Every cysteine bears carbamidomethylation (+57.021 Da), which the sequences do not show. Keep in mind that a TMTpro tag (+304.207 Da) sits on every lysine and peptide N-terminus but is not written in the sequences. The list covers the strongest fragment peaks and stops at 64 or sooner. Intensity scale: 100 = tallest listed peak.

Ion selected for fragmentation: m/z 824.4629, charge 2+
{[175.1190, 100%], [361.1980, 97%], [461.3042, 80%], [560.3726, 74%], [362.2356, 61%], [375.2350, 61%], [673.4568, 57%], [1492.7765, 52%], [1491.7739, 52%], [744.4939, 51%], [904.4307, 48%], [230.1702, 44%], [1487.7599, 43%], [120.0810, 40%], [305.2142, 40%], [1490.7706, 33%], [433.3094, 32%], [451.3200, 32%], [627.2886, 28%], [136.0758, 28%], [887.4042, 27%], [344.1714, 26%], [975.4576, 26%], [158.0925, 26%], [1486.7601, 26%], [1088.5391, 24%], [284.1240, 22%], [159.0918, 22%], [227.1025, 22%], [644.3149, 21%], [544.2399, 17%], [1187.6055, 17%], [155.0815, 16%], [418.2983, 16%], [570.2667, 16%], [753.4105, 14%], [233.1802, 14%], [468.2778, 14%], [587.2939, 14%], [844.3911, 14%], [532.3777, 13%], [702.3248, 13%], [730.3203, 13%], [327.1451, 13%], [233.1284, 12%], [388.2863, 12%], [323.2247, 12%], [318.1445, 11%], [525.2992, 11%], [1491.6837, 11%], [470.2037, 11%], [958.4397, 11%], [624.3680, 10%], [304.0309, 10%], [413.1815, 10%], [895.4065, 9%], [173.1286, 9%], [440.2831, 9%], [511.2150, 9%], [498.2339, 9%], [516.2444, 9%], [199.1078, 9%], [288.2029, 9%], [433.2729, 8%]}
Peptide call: GVVLAPYGPEWR
Chance of being right: 99%
Elemental formula: C72[13C]7H119N17[15N]2O19; Precursor error: +0.4 ppm; Backbone bonds with an ion: 9 of 11; Order taken from the database: P6-Y7, P9-E10
Peak assignments: 136.0758 is immonium Y, 155.0815 is int GP, 158.0925 is y1-NH3+, 159.0918 is immonium W, 175.1190 is y1+, 199.1078 is int PE-CO, 227.1025 is int PE, 284.1240 is int GPE, 305.2142 is intact tag, 318.1445 is int PYG, 344.1714 is y2-NH3+, 361.1980 is y2+, 362.2356 is b1+, 413.1815 is int PEW, 433.3094 is a2+, 461.3042 is b2+, 470.2037 is int GPEW, 532.3777 is a3+, 544.2399 is int PYGPE, 560.3726 is b3+, 570.2667 is y4-NH3+, 587.2939 is y4+, 627.2886 is y5-NH3+, 644.3149 is y5+, 673.4568 is b4+, 730.3203 is int PYGPEW, 744.4939 is b5+, 887.4042 is y7-NH3+, 904.4307 is y7+, 958.4397 is y8-NH3+

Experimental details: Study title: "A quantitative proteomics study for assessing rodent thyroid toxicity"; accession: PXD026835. In terms of species, the sample is from Rattus norvegicus. Sample details: strain: Wistar (RjHan:WI), male; material: liver; fraction: 2. Proteins were cut into peptides with trypsin. Instrument: Q Exactive HF (fragmentation by HCD).